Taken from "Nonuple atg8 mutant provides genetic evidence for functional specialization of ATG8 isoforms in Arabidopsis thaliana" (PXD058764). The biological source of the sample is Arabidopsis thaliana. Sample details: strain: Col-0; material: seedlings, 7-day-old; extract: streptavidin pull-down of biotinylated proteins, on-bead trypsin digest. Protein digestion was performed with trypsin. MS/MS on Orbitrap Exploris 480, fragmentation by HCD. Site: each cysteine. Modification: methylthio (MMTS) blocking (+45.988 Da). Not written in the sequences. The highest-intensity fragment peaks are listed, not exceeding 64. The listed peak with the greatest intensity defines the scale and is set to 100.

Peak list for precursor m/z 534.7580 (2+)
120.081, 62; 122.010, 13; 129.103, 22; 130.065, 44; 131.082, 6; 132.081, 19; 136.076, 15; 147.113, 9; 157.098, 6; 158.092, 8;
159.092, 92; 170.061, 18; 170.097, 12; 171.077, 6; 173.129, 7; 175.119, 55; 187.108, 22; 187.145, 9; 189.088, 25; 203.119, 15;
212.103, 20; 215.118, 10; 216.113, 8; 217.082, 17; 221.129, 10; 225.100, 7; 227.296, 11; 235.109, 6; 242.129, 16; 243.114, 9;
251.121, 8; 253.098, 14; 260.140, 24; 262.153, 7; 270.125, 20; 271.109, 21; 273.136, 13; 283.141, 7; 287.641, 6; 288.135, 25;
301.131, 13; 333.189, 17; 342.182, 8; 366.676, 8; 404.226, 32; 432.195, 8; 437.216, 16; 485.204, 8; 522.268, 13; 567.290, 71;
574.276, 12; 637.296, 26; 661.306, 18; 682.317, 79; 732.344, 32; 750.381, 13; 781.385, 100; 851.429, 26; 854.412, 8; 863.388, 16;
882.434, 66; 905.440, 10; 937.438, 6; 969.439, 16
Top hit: WTVDYAASR
Estimated confidence: 0.99
Modifications: none | Share of listed intensity explained: 46% | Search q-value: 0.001 | Precursor neutral mass: 1067.501 Da | Residues whose order the peaks leave open: none
Assignments:
136.076: Y immonium
158.092: y1-NH3
159.092: W immonium
175.119: y1
235.109: int(YA)
260.140: a2
262.153: y2
270.125: b2-H2O
288.135: b2
333.189: y3
404.226: y4
567.290: y5
682.317: y6
781.385: y7
882.434: y8